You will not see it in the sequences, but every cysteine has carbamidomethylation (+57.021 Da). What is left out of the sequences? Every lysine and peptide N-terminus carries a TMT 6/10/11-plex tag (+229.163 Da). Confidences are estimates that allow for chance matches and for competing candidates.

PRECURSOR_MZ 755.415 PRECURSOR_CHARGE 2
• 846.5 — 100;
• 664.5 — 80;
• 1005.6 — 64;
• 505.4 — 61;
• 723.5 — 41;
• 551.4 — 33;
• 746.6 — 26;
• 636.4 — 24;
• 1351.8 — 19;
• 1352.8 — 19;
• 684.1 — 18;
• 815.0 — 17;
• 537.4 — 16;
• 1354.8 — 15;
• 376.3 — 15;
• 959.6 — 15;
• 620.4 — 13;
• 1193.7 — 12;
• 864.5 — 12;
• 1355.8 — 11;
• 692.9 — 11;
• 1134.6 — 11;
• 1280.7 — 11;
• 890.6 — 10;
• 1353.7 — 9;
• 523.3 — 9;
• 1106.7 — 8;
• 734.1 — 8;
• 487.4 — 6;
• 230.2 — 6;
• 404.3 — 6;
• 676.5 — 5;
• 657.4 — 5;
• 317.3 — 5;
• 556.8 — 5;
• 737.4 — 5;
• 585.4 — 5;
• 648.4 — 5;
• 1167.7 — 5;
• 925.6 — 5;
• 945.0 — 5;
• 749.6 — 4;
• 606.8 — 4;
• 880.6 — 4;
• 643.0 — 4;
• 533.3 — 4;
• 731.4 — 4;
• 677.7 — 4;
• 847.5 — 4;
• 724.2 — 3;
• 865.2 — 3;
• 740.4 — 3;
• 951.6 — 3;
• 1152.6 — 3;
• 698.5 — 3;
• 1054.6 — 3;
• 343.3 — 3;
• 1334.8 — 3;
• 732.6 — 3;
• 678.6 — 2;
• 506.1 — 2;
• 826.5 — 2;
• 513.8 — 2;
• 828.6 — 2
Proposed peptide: SSFLPEDEK
Certainty: 99%
Modifications: only the fixed ones
Formula: C62[13C]8H110N12[15N]2O22
Intensity explained: 62%
Bond coverage: 8 of 8
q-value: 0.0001
From protein: Adenosine deaminase (ADA, P00813)
Organism: Homo sapiens
Precursor neutral mass: 1508.815 Da
Matched peaks:
* 505.4 = y2
* 620.4 = y3
* 749.6 = y4
* 846.5 = y5
* 959.6 = y6
* 1106.7 = y7
* 1193.7 = y8
* 317.3 = b1
* 404.3 = b2
* 551.4 = b3
* 664.5 = b4
* 890.6 = b6
* 1005.6 = b7
* 1134.6 = b8
* 487.4 = y2-H2O
* 731.4 = y4-H2O
* 828.6 = y5-H2O
* 533.3 = b3-H2O
* 523.3 = a3
* 636.4 = a4
* 376.3 = a2 or y1
* 746.6 = p-H2O(2+)
* 847.5 = y5 M+1

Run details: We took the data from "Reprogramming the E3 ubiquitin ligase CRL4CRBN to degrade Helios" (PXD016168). The sample was obtained from Homo sapiens. Experimental condition: run type: fraction series; strain: Jurkat; material: cells; health: T-cell acute lymphoblastic leukemia cell line; time: 4 hours; tmt channels: vehicle (DMSO) x3, ALV1 1 µM, ALV2 1 µM; fraction: 17. Protein cleavage by trypsin. Instrument used: Orbitrap Fusion Lumos. Fragmentation used: CID. Fragment masses are of low resolution, good to about 0.5 m/z.